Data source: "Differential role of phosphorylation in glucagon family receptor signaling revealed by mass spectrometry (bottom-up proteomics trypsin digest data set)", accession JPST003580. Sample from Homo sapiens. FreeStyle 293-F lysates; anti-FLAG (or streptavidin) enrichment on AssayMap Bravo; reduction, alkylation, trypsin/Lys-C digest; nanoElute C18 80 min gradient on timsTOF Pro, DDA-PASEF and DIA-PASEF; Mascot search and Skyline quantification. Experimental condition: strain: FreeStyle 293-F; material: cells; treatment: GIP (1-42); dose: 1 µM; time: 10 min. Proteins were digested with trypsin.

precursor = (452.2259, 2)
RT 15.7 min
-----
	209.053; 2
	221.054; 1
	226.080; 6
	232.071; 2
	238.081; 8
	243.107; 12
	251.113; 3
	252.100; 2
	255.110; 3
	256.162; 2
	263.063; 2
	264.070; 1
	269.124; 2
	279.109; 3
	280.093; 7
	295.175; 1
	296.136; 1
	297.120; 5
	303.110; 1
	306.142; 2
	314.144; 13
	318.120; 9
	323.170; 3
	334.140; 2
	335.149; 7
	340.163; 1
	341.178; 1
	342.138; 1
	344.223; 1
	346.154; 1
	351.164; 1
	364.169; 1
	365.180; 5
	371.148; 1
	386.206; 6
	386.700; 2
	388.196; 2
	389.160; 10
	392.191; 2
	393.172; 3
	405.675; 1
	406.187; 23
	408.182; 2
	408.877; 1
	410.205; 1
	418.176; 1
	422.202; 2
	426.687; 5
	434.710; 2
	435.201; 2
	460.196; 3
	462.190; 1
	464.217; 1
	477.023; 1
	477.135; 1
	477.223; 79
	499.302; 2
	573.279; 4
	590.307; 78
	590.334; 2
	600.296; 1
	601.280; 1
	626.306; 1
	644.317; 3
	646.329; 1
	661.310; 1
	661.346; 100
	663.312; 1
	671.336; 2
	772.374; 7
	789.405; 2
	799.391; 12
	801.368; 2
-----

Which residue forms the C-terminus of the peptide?
Arginine, symbol R.

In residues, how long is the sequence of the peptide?
It has 8 residues.

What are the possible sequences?
1) NQALAAC(cam)R	99%

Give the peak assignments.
{"661.346": "y_6", "477.223": "y_4", "590.307": "y_5", "406.187": "y_3", "314.144": "b_3", "243.107": "b_2", "389.160": "y_3-NH3", "318.120": "y_2-NH3", "335.149": "y_2", "772.374": "y_7-NH3", "226.080": "b_2-NH3", "297.120": "b_3-NH3", "573.279": "y_5-NH3", "644.317": "y_6-NH3", "460.196": "y_4-NH3", "789.405": "y_7", "303.110": "internal AAC(cam)", "296.136": "b_3-H2O", "410.205": "b_4-NH3"}

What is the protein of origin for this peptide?
Gastric inhibitory polypeptide receptor (GIPR, P48546), residues 210 to 217.

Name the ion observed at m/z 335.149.
The ion y_2 accounts for m/z 335.149: the last 2 residues (CR), charge 1+.

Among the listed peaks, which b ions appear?
b2 and b3.